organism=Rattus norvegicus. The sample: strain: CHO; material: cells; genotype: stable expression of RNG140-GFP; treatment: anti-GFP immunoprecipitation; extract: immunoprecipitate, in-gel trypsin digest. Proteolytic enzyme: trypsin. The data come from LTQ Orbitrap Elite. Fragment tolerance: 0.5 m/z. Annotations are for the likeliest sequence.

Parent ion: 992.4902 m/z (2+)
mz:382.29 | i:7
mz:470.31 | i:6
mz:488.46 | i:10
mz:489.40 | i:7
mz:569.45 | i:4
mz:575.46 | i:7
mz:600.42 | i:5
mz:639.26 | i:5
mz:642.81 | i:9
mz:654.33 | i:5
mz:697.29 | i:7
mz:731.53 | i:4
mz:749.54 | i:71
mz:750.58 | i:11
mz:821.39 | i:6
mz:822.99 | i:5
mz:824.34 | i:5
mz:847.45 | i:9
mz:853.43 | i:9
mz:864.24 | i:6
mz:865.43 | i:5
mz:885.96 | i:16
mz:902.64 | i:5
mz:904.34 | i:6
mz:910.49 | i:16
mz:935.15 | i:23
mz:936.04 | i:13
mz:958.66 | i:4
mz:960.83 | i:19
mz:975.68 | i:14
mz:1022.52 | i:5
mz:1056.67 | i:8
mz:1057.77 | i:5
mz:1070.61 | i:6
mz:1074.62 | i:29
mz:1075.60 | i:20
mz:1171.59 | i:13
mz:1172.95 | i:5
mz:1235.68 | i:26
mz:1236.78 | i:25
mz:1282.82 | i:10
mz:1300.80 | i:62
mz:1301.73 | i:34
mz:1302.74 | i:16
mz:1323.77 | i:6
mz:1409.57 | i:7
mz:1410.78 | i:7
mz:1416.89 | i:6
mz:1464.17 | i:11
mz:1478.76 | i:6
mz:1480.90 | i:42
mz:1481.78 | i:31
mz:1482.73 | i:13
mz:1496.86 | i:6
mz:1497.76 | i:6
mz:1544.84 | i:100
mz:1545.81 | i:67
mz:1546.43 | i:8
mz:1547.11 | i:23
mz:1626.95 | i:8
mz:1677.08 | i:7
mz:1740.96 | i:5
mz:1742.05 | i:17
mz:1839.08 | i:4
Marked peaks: 470.31 = y4-H2O | 488.46 = y4 | 575.46 = y5 | 731.53 = y7-H2O | 749.54 = y7 | 750.58 = y7 M+1 | 847.45 = y8-NH3 | 910.49 = b8 | 935.15 = y17^2 | 1056.67 = y10-H2O | 1057.77 = y10-H2O M+1 | 1074.62 = y10 | 1075.60 = y10 M+1 | 1235.68 = b11 | 1236.78 = b11 M+1 | 1300.80 = y12 | 1301.73 = y12 M+1 | 1478.76 = b14-H2O | 1496.86 = b14 | 1497.76 = b14 M+1 | 1544.84 = y14 | 1545.81 = y14 M+1 | 1740.96 = b16
Top candidate: DVPKPM(+15.99)PQ(+0.98)PIDSSSPFPK
Estimated confidence: 0.95
Not ruled out: none
Modified residues: oxidation on M6 and deamidation on Q8
Formula: C89H138N20O29S
Monoisotopic mass: 1982.9659 Da
Matched intensity: 58%
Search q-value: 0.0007
Observed mass: 1982.966 Da